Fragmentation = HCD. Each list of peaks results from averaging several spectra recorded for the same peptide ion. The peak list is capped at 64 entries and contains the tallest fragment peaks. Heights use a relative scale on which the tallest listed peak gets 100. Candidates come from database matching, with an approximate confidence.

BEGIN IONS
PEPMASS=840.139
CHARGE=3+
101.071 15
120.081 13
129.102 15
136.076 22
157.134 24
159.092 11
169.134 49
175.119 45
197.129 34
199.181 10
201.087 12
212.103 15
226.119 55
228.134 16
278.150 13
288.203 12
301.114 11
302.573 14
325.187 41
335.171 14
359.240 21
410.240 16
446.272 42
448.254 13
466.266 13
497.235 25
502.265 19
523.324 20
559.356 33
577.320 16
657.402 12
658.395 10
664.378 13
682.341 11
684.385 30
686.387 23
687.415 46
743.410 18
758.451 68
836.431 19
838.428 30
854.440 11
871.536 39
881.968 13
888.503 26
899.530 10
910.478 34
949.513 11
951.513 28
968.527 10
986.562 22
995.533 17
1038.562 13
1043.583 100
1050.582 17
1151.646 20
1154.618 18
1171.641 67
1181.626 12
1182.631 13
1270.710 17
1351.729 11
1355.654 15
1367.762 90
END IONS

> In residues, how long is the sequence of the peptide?
24 residues long.

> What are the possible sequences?
ALPQLYGPPTLPVQGDLAQLSAIR
How sure: 0.99
Not ruled out: none close

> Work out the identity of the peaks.
101.071: Q immonium, 136.076: Y immonium, 157.134: a2, 169.134: PV-CO internal, 175.119: y1, 197.129: PV internal, 226.119: PQ internal, 228.134: VQ internal, 288.203: y2, 301.114: QGD internal, 325.187: PVQ internal, 359.240: y3, 410.240: b4, 446.272: y4, 497.235: PVQGD internal, 502.265: PQLY internal, 523.324: b5, 559.356: y5, 577.320: y11-H2O²⁺, 658.395: a6, 684.385: y13²⁺, 686.387: b6, 687.415: y6, 743.410: b7, 758.451: y7, 871.536: y8, 888.503: y17²⁺, 986.562: y9, 1038.562: b10, 1043.583: y10, 1151.646: b11, 1154.618: y11-NH3, 1171.641: y11, 1270.710: y12, 1367.762: y13

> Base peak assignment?
m/z 1043.583 = y10; the last 10 residues (GDLAQLSAIR), charge 1+.